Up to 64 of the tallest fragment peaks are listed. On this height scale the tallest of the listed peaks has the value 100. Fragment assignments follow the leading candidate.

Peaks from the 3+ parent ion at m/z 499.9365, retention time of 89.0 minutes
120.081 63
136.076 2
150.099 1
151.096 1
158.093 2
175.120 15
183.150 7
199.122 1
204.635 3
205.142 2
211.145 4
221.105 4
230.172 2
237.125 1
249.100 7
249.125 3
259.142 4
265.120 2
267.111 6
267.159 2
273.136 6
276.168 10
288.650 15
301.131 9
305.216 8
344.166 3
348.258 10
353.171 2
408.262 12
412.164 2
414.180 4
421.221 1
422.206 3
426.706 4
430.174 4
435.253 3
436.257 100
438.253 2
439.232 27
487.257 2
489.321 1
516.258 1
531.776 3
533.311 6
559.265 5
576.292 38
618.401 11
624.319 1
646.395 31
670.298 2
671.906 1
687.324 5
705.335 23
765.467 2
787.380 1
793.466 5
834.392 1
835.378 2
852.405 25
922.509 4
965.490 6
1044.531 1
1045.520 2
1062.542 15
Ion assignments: y1 +R = 175.120; y2 +T = 276.168; y3 +Y = 439.232; y4 +H = 576.292; y4++ = 288.650; y5 +E = 705.335; y5++ = 353.171; y6 +F = 852.405; y6++ = 426.706; y7 +L = 965.490; y8 +P = 1062.542; y8++ = 531.776; b1 +[+304.2071]-M = 436.257; b2 +P = 533.311; b3 +L = 646.395; b4 +F = 793.466; b5 +E = 922.509; y1-NH3 = 158.093; y2-NH3 = 259.142; y3-H2O = 421.221; y3-NH3 = 422.206; y4-NH3 = 559.265; y5-H2O = 687.324; y5-H2O++ = 344.166; y6-H2O = 834.392; y6-NH3 = 835.378; y8-H2O = 1044.531; y8-NH3 = 1045.520; a1 = 408.262; a3 = 618.401; a4 = 765.467; internal-PL-CO = 183.150; internal-PL = 211.145; internal-YT-CO = 237.125; internal-EH-H2O = 249.100; internal-YT = 265.120; internal-EH = 267.111; internal-HY-CO = 273.136; internal-HY = 301.131; internal-EHY-H2O = 412.164; internal-FEH = 414.180; internal-EHY = 430.174; internal-PLFE = 487.257; internal-PLFEH = 624.319; internal-PLFEHY = 787.380; imm F = 120.081; imm Y = 136.076; intact tag = 305.216
Match: [+304.2071]-MPLFEHYTR
Estimated confidence: 99%
Close rivals: none found
Monoisotopic mass: 1496.7771 Da | Intensity explained: 93% | Cleavages seen: 8 of 8 | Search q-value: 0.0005 | Protein's organism: Mus musculus | Residues whose order the peaks leave open: none

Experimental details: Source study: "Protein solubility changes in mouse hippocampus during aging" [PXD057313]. Organism: Mus musculus. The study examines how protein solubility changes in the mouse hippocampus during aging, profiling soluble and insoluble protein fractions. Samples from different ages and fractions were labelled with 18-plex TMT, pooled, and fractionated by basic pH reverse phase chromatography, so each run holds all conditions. Experimental condition: run type: fraction series; material: hippocampus; fraction: 15. Proteins were cut into peptides with trypsin. The instrument was Orbitrap Exploris 480, and the fragmentation method was HCD.